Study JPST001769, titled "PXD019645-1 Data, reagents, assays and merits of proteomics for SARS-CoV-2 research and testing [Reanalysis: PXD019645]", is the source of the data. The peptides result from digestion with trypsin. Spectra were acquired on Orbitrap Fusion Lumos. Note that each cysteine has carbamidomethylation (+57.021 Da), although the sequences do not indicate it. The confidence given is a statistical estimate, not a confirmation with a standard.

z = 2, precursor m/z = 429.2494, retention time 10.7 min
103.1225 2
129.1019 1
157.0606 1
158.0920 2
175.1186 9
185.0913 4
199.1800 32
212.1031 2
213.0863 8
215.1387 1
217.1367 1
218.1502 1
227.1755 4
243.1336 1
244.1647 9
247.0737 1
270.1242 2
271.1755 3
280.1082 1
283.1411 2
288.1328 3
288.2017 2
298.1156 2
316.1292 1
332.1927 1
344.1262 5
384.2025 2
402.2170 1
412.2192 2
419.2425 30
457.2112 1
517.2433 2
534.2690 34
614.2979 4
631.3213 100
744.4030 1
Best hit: ILPDMLR, 70% / LLPDMLR, 30%
The sequence fits with Ile and with Leu.
Precursor neutral mass: 856.484 Da
Peak assignments (first sequence): y1-NH3 158.0920; y1 175.1186; internal PD-CO 185.0913; a2 199.1800; internal PD 213.0863; b2 227.1755; internal DM 247.0737; y2-NH3 271.1755; y2 288.2017; internal PDM 344.1262; y3-NH3 402.2170; y3 419.2425; internal LPDM 457.2112; y4-NH3 517.2433; y4 534.2690; y5-NH3 614.2979; y5 631.3213; y6 744.4030